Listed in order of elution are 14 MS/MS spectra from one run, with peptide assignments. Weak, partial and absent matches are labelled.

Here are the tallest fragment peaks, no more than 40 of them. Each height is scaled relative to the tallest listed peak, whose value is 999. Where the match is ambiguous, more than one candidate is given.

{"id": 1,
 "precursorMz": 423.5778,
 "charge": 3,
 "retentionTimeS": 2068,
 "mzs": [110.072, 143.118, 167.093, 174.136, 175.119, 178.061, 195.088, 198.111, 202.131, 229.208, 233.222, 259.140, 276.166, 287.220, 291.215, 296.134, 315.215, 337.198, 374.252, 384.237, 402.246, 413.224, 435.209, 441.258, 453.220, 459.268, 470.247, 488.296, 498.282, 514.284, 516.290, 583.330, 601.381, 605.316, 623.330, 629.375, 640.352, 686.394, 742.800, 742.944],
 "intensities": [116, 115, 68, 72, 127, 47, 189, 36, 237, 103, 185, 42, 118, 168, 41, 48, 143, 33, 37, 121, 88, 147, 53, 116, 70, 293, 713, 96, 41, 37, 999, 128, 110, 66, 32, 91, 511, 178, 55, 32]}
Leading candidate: (itraq4)-GISGGIGIGHTR (prob. 0.99)
Modified residues: an iTRAQ 4-plex tag on the N-terminus; From protein: Glutamine--fructose-6-phosphate aminotransferase [isomerizing] (glmS, Q5F584); Protein positions: 63-74
What each peak is:
* 110.07 = immonium H
* 167.09 = GH-CO internal
* 174.14 = a1
* 175.12 = y1
* 195.09 = GH internal
* 198.11 = y3-H2O++
* 202.13 = b1
* 259.14 = y2-NH3
* 276.17 = y2
* 287.22 = a2
* 296.13 = GHT internal
* 315.22 = b2
* 374.25 = a3
* 384.24 = b3-H2O
* 402.25 = b3
* 413.22 = y3
* 441.26 = b4-H2O
* 453.22 = y4-NH3
* 459.27 = b4
* 470.25 = y4
* 488.30 = a5
* 498.28 = b5-H2O
* 516.29 = b5
* 583.33 = y5
* 601.38 = a6
* 623.33 = y6-NH3
* 629.38 = b6
* 640.35 = y6
* 686.39 = b7

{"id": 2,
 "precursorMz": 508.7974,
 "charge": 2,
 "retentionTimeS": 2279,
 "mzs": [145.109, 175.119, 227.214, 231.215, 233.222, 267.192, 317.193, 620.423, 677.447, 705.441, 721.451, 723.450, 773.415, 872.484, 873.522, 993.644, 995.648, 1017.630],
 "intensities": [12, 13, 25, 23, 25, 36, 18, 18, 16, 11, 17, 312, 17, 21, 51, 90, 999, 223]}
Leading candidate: (itraq4)-VLEVDAAR (prob. 0.90)
Modified residues: an iTRAQ 4-plex tag on the N-terminus
What each peak is:
* 145.11 = whole tag
* 175.12 = y1
* 317.19 = y3
* 773.42 = y7

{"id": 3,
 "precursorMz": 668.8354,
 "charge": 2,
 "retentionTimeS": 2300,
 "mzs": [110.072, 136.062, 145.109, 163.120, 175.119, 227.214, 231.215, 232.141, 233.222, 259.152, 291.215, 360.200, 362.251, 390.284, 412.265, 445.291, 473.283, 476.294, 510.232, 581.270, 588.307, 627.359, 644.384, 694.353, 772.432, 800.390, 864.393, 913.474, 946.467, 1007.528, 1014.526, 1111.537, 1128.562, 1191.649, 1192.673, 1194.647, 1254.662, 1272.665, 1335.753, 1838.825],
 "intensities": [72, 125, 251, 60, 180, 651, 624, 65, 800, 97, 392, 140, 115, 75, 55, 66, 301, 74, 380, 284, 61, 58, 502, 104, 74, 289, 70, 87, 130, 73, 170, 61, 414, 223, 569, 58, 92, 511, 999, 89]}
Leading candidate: (itraq4)-NTIM(ox)EDIANR (prob. 0.90)
Modified residues: an iTRAQ 4-plex tag on the N-terminus and oxidation on M4; From protein: Cytochrome (cc4, A0A1D3GSQ2); Protein positions: 181-190
What each peak is:
* 145.11 = whole tag
* 175.12 = y1
* 259.15 = b1
* 360.20 = b2
* 445.29 = a3
* 473.28 = b3
* 588.31 = y5
* 800.39 = y7-CH4SO
* 864.39 = b6
* 913.47 = y8-CH4SO
* 1014.53 = y9-CH4SO
Probable co-eluting peptide: (itraq4)-SYDALPANAK(itraq4), charge 2, m/z 669.37; its peaks: y1 291.22, y2 362.25, y3 476.29, b3 510.23, b4 581.27, y5 644.38, b5 694.35

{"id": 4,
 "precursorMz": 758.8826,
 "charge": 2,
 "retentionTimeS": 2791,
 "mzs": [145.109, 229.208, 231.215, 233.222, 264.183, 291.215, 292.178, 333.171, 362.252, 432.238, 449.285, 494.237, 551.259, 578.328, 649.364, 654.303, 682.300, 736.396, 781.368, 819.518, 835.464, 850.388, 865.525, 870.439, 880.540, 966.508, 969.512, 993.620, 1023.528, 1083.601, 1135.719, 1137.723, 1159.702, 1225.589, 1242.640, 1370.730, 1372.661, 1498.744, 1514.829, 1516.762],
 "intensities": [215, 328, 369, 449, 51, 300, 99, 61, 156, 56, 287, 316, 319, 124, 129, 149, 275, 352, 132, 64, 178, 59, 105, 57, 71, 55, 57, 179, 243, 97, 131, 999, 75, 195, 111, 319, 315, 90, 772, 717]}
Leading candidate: (itraq4)-FSDGMVSAESAK(itraq4) (prob. 0.99)
Modified residues: an iTRAQ 4-plex tag on the N-terminus and an iTRAQ 4-plex tag on K12; From protein: Leucine--tRNA ligase (leuS, Q5FAJ3); Protein positions: 522-533
What each peak is:
* 145.11 = whole tag
* 264.18 = a1
* 291.22 = y1
* 292.18 = b1
* 362.25 = y2
* 449.29 = y3
* 494.24 = b3
* 551.26 = b4
* 578.33 = y4
* 649.36 = y5
* 654.30 = a5
* 682.30 = b5
* 736.40 = y6
* 781.37 = b6
* 835.46 = y7
* 850.39 = b7-H2O
* 966.51 = y8
* 1023.53 = y9
* 1225.59 = y11
* 1516.76 = p

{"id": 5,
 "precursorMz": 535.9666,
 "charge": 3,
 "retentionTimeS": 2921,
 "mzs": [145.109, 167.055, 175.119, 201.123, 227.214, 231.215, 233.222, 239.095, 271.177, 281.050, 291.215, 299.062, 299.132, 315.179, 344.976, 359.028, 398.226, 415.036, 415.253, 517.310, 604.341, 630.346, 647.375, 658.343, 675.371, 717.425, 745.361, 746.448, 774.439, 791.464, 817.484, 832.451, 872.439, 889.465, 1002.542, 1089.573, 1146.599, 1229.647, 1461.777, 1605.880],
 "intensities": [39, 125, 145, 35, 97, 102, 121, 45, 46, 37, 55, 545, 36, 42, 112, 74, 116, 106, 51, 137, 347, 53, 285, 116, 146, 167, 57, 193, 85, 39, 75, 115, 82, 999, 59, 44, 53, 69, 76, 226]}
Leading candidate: (itraq4)-NRPYVDISGTALR (prob. 0.99)
Modified residues: an iTRAQ 4-plex tag on the N-terminus
What each peak is:
* 145.11 = whole tag
* 175.12 = y1
* 201.12 = IS internal
* 271.18 = y2-NH3
* 398.23 = b2-NH3
* 415.25 = b2
* 517.31 = y5
* 604.34 = y6
* 647.38 = a4
* 658.34 = b4-NH3
* 675.37 = b4
* 717.43 = y7
* 774.44 = b5
* 832.45 = y8
* 872.44 = b6-NH3
* 889.47 = b6
* 1002.54 = b7
* 1089.57 = b8
* 1146.60 = b9
* 1229.65 = b10-H2O
* 1605.88 = p

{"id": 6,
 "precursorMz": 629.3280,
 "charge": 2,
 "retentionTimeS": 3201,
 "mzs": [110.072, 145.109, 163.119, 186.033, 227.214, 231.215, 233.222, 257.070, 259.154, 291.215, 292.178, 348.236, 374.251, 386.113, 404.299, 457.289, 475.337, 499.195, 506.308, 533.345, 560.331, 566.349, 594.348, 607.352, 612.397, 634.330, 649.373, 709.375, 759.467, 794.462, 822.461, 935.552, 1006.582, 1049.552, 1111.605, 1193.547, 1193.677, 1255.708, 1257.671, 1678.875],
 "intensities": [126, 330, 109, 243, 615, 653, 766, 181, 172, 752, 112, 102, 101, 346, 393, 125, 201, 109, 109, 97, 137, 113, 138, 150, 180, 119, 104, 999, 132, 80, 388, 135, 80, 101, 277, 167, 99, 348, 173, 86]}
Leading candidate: (itraq4)-FVQDWM(ox)K(itraq4) (prob. 0.60) or (itraq4)-FDGMEELK(itraq4) picked at isotope +1 (prob. 0.10)
What each peak is, assuming the first:
* 145.11 = whole tag
* 291.22 = y1
* 292.18 = b1
* 374.25 = y2-CH4SO
* 560.33 = y3-CH4SO
* 634.33 = b4
Probable co-eluting peptide: (itraq4)-ALAGHDLLAAAQTGTGK(itraq4), charge 3, m/z 628.36; its peaks: y2 348.24, b4 457.29, y4 506.31, b5 594.35, y5 607.35, b6 709.38, b7 822.46, b9 1006.58

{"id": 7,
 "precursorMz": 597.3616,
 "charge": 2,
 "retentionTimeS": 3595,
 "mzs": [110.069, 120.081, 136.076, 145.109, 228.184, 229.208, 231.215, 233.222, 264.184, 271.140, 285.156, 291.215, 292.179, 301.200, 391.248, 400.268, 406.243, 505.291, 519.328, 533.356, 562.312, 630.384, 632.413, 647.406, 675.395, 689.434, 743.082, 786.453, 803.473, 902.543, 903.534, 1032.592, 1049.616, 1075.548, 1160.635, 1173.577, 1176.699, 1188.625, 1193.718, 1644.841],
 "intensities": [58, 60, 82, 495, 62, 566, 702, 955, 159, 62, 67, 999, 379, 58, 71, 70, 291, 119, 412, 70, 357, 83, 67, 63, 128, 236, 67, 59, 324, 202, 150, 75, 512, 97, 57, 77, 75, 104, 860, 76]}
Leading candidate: (itraq4)-FVNGILDK(itraq4) (prob. 0.99)
Modified residues: an iTRAQ 4-plex tag on the N-terminus and an iTRAQ 4-plex tag on K8; From protein: Transcription antitermination protein NusB (nusB, Q5F9Y0); Protein positions: 121-128
What each peak is:
* 120.08 = immonium F
* 145.11 = whole tag
* 264.18 = a1
* 271.14 = VNG internal
* 285.16 = NGI internal
* 291.22 = y1
* 292.18 = b1
* 391.25 = b2
* 406.24 = y2
* 505.29 = b3
* 519.33 = y3
* 562.31 = b4
* 632.41 = y4
* 647.41 = a5
* 675.40 = b5
* 689.43 = y5
* 786.45 = y6-NH3
* 803.47 = y6
* 902.54 = y7
* 1193.72 = p

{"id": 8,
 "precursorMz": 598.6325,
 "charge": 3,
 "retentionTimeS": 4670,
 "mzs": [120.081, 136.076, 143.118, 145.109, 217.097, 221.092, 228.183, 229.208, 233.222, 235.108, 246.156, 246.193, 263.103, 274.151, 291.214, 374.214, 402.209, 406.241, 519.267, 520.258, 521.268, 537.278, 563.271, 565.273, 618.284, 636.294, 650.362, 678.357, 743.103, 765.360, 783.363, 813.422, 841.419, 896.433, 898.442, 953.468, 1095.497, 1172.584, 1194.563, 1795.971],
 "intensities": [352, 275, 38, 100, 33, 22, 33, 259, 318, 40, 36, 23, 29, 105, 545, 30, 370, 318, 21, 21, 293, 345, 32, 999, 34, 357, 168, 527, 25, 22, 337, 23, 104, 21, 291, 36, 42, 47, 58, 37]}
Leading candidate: (itraq4)-EQYIYGIFDDDK(itraq4) (prob. 0.99)
Modified residues: an iTRAQ 4-plex tag on the N-terminus and an iTRAQ 4-plex tag on K12
What each peak is:
* 120.08 = immonium F
* 136.08 = immonium Y
* 145.11 = whole tag
* 221.09 = YG internal
* 235.11 = FD-CO internal
* 246.16 = a1
* 263.10 = FD internal
* 274.15 = b1
* 291.21 = y1
* 374.21 = a2
* 402.21 = b2
* 406.24 = y2
* 521.27 = y3
* 537.28 = a3
* 565.27 = b3
* 618.28 = y4-H2O
* 636.29 = y4
* 650.36 = a4
* 678.36 = b4
* 783.36 = y5
* 813.42 = a5
* 841.42 = b5
* 898.44 = b6
* 953.47 = y7

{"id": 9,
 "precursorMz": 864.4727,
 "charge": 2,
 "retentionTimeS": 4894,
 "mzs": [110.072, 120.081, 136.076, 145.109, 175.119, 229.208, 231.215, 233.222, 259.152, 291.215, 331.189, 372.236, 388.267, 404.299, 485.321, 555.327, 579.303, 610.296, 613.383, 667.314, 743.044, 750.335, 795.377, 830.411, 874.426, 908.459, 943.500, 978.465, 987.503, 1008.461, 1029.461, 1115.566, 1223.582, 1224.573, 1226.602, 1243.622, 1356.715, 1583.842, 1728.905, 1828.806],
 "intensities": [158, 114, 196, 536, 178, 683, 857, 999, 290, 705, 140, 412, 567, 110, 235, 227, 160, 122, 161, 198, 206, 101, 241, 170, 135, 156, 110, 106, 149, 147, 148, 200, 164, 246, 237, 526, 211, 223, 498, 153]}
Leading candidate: (itraq4)-NLIQQLEQEEIAR (prob. 0.99)
Modified residues: an iTRAQ 4-plex tag on the N-terminus; From protein: Large ribosomal subunit protein bL19 (rplS, Q5FA60); Protein positions: 2-14
What each peak is:
* 145.11 = whole tag
* 175.12 = y1
* 259.15 = b1
* 372.24 = b2
* 485.32 = b3
* 613.38 = b4
* 874.43 = y7
* 987.50 = y8
* 1115.57 = y9
* 1226.60 = y10-NH3
* 1243.62 = y10
* 1356.72 = y11

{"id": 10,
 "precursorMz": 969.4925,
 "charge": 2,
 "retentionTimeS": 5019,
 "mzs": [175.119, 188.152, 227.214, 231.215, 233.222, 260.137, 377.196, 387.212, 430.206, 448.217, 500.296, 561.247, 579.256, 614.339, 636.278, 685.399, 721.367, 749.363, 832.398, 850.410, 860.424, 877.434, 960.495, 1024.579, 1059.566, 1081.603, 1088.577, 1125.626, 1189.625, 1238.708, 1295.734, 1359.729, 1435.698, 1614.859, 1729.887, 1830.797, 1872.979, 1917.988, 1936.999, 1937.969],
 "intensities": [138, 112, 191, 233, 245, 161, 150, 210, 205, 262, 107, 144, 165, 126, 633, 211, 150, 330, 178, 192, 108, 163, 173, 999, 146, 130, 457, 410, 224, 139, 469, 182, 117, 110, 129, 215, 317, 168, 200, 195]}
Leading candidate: (itraq4)-DTSMGLTPLEGLVM(ox)GTR (prob. 0.90)
Modified residues: an iTRAQ 4-plex tag on the N-terminus and oxidation on M14
What each peak is:
* 175.12 = y1
* 260.14 = b1
* 430.21 = b3-H2O
* 448.22 = b3
* 561.25 = b4-H2O
* 579.26 = b4
* 636.28 = b5
* 685.40 = y7-CH4SO
* 721.37 = a6
* 749.36 = b6
* 832.40 = b7-H2O
* 850.41 = b7
* 860.42 = y8-H2O
* 960.50 = p-H2O++
* 1024.58 = y10-CH4SO
* 1088.58 = y10
* 1125.63 = y11-CH4SO
* 1189.63 = y11
* 1238.71 = y12-CH4SO
* 1295.73 = y13-CH4SO
* 1359.73 = y13
* 1614.86 = y16-CH4SO
* 1937.97 = p

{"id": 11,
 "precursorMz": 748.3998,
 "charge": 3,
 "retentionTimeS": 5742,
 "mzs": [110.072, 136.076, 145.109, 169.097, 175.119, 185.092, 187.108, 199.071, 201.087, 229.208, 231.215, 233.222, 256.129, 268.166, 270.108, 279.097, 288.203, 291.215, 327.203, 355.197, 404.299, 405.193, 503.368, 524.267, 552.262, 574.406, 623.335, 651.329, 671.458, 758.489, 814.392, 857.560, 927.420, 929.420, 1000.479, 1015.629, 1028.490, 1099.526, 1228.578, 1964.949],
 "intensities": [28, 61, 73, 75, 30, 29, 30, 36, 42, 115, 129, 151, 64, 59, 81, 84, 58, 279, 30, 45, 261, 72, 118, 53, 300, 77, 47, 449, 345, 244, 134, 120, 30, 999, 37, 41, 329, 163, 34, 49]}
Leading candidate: (itraq4)-MEFVYDVAESAVSPAVIK(itraq4) (prob. 0.99)
Modified residues: an iTRAQ 4-plex tag on the N-terminus and an iTRAQ 4-plex tag on K18
What each peak is:
* 136.08 = immonium Y
* 145.11 = whole tag
* 169.10 = PA internal
* 185.09 = SP internal
* 187.11 = VS internal
* 201.09 = AE internal
* 256.13 = SPA internal
* 268.17 = PAV internal
* 279.10 = YD internal
* 291.22 = y1
* 355.20 = AVSP internal
* 404.30 = y2
* 405.19 = b2
* 503.37 = y3
* 524.27 = a3
* 552.26 = b3
* 574.41 = y4
* 623.34 = a4
* 651.33 = b4
* 671.46 = y5
* 758.49 = y6
* 814.39 = b5
* 857.56 = y7
* 929.42 = b6
* 1015.63 = y9
* 1028.49 = b7
* 1099.53 = b8
* 1228.58 = b9

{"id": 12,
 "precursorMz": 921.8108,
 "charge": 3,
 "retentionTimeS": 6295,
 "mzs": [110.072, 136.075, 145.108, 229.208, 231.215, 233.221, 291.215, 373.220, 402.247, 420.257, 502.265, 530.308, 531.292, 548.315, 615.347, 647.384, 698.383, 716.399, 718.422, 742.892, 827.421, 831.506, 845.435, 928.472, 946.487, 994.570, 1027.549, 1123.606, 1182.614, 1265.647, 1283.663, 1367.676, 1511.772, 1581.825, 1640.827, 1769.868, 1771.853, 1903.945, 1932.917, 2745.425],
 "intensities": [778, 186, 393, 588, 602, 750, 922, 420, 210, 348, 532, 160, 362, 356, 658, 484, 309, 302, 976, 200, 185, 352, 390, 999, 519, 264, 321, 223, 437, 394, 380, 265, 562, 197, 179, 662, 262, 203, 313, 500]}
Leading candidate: (itraq4)-LDELTETVHTLDEEYIAVQEK(itraq4) (prob. 0.99)
Modified residues: an iTRAQ 4-plex tag on the N-terminus and an iTRAQ 4-plex tag on K21; From protein: Chromosome partition protein Smc (smc, A0A7H9WPD7); Protein positions: 852-872
What each peak is:
* 110.07 = immonium H
* 136.08 = immonium Y
* 145.11 = whole tag
* 291.22 = y1
* 373.22 = b2
* 402.25 = y2-H2O
* 420.26 = y2
* 502.27 = b3
* 530.31 = y3-H2O
* 531.29 = y3-NH3
* 548.32 = y3
* 615.35 = b4
* 647.38 = y4
* 698.38 = b5-H2O
* 716.40 = b5
* 718.42 = y5
* 827.42 = b6-H2O
* 831.51 = y6
* 845.44 = b6
* 928.47 = b7-H2O
* 946.49 = b7
* 994.57 = y7
* 1027.55 = b8-H2O
* 1123.61 = y8
* 1182.61 = b9
* 1265.65 = b10-H2O
* 1283.66 = b10
* 1367.68 = y10
* 1511.77 = b12
* 1581.83 = y12
* 1640.83 = b13
* 1769.87 = b14
* 1932.92 = b15

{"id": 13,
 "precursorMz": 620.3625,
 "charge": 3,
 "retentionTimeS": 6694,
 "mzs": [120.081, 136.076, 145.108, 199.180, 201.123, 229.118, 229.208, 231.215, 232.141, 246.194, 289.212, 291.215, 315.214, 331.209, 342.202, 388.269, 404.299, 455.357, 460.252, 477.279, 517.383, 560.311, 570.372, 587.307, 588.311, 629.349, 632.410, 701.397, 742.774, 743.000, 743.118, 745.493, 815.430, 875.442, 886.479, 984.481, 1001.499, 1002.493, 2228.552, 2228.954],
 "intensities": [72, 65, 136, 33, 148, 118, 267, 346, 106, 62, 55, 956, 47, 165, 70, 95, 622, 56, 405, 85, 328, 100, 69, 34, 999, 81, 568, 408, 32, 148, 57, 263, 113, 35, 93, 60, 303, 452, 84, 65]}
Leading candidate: (itraq4)-SVEQLNADLLDLLK(itraq4) (prob. 0.99)
Modified residues: an iTRAQ 4-plex tag on the N-terminus and an iTRAQ 4-plex tag on K14; From protein: Large ribosomal subunit protein uL29 (rpmC, Q5F5T5); Protein positions: 10-23
What each peak is:
* 145.11 = whole tag
* 201.12 = VE-CO internal
* 229.12 = VE internal
* 232.14 = b1
* 291.22 = y1
* 331.21 = b2
* 342.20 = DLL internal
* 404.30 = y2
* 460.25 = b3
* 517.38 = y3
* 588.31 = b4
* 632.41 = y4
* 701.40 = b5
* 745.49 = y5
* 815.43 = b6
* 886.48 = b7
* 984.48 = b8-NH3
* 1001.50 = b8

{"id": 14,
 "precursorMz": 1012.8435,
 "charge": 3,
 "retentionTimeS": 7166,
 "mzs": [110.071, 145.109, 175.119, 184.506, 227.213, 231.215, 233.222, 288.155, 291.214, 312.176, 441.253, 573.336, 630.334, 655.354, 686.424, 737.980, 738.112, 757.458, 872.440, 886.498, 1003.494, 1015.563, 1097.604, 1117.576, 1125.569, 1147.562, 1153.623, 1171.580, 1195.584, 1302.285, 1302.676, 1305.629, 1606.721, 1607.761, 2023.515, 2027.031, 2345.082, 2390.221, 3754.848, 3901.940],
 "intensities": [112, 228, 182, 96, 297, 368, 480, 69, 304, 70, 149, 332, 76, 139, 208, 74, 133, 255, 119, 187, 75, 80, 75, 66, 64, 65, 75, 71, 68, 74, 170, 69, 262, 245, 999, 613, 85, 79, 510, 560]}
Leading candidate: (itraq4)-LSIDLAEQTLTTPGGETFTFDITEHR (prob. 0.90)
Modified residues: an iTRAQ 4-plex tag on the N-terminus
What each peak is:
* 110.07 = immonium H
* 145.11 = whole tag
* 175.12 = y1
* 312.18 = y2
* 573.34 = b4
* 655.35 = y5
* 686.42 = b5
* 757.46 = b6
* 886.50 = b7
* 1003.49 = y18-NH3++
* 1097.60 = b9-H2O
* 1147.56 = y9-H2O
* 1606.72 = y14

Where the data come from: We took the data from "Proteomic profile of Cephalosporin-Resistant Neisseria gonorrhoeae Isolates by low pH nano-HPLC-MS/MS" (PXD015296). The sample originates from Neisseria gonorrhoeae. The study compares the whole-cell proteomes of three extended-spectrum cephalosporin-resistant Neisseria gonorrhoeae clinical isolates with the susceptible reference strain ATCC 49226 to explore resistance mechanisms. All four strains were labelled with iTRAQ 4plex, mixed, and fractionated by high-pH reversed-phase chromatography before low-pH nano-LC-MS/MS. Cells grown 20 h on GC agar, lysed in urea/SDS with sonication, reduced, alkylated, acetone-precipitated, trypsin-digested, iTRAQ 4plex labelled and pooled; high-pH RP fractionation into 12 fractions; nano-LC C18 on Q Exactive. Sample conditions: material: cells; medium: GC agar; time: 20 h growth; extract: whole-cell lysate, tryptic peptides; itraq channels: reference strain ATCC 49226 (114) and three cephalosporin-resistant clinical isolates (115, 116, 117). Protease used: trypsin. Instrument: Q Exactive.